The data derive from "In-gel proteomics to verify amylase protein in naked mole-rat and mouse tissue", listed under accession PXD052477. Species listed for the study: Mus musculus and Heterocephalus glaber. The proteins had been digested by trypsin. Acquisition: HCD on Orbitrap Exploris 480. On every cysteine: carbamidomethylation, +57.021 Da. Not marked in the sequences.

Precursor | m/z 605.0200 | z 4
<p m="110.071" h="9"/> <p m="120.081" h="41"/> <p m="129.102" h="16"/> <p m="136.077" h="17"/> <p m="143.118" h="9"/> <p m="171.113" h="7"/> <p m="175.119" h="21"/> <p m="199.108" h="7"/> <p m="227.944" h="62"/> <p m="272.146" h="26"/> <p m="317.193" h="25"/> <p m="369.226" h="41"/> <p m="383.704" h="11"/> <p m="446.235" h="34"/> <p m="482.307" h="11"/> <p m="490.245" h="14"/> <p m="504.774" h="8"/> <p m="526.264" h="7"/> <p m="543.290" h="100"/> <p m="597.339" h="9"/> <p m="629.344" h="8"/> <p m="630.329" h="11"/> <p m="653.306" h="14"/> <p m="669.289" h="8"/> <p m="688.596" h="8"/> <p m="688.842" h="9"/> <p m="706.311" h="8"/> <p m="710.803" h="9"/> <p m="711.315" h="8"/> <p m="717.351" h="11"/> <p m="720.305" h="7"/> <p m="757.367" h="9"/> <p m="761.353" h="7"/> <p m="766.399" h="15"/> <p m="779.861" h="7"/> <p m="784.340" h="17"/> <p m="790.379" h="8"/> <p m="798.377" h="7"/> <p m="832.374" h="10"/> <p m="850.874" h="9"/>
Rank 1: GREFYMKDM[Oxidation]YTFDSSPEAAR
Confidence: 0.90
Other candidates: GREFYM[Oxidation]KDMYTFDSSPEAAR [0.10]
Modifications: oxidation on M9
Calculated mass: 2416.0464 Da
Mass error: +1.9 ppm
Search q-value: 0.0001
Species: Heterocephalus glaber
Neutral mass: 2416.051 Da
Assignments for the leading candidate: 120.081 imm(F), 136.077 imm(Y), 175.119 y1, 272.146 y5++, 317.193 y3, 446.235 y4, 490.245 b4, 526.264 y5-NH3, 543.290 y5, 630.329 y6, 653.306 b5, 669.289 b10++, 710.803 b11-H2O++, 717.351 y7, 784.340 b6, 832.374 y8, 850.874 b13++